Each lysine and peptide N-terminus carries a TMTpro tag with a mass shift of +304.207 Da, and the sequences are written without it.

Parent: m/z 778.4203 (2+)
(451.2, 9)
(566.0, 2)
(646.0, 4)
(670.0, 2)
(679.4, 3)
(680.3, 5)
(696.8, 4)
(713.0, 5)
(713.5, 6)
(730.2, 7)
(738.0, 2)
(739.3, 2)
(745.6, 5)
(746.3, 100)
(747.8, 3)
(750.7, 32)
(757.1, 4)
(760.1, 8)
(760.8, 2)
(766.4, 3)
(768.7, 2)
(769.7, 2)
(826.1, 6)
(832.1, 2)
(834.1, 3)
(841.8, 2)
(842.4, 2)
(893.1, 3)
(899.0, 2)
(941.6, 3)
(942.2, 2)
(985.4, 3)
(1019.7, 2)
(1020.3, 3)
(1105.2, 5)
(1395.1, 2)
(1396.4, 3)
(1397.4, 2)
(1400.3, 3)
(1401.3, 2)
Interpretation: M(+15.99)YDFLDK
Confidence: 90%
Calculated monoisotopic mass: 1554.8249 Da
Explained intensity: 7%
Bond coverage: 3 of 6
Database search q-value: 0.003
Neutral mass: 1554.826 Da
Marked peaks: 451.2: y1, 730.2: b3, 679.4: y3

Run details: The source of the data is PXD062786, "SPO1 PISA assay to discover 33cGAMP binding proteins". The sample comes from Bacillus phage SPO1. Sample details: material: phage-infected cell lysate; extract: soluble protein after heat treatment (PISA); multiplexed conditions: buffer control, 3′3′-cGAMP 200 µM, 3′3′-cGG 200 µM; heat gradient 48–58 °C. The digesting enzyme was trypsin. Data were collected with CID fragmentation on Orbitrap Eclipse. Fragments were measured at unit resolution, so match them within 0.5 m/z.